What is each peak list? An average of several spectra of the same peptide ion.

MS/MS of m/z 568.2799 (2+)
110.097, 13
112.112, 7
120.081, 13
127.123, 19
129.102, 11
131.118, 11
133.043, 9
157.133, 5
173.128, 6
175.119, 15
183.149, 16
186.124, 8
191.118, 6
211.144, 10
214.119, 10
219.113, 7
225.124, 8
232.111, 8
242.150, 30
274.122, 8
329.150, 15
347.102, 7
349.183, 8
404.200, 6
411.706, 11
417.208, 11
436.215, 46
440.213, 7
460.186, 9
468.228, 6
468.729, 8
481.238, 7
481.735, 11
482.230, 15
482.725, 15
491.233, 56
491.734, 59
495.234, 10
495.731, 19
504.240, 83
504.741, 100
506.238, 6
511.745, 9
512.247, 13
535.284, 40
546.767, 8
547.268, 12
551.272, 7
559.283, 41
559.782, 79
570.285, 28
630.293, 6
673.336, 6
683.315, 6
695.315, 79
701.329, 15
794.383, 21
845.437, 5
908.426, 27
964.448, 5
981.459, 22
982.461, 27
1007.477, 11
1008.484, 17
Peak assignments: immonium C(cam) 133.04 | y(1) 175.12 | y(3) 349.18 | y(4) 436.22 | y(5) 535.28 | b(7)-17 683.32 | y(6) 695.32 | y(7) 794.38 | y(8) 908.43
Peptide call: GAVNVC(cam)VSSSR
Match probability: 0.99
PTMs: carbamidomethylation on C6 | Molecular formula: C44H78N16O17S | Theoretical neutral mass: 1134.5452 Da | Share of listed intensity explained: 21% | Cleavages seen: 7 of 10 | Taxon: Homo sapiens | Order not fixed by the main ion series: G1-V3

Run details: In terms of species, the sample is from Homo sapiens. Fragmentation was done with HCD.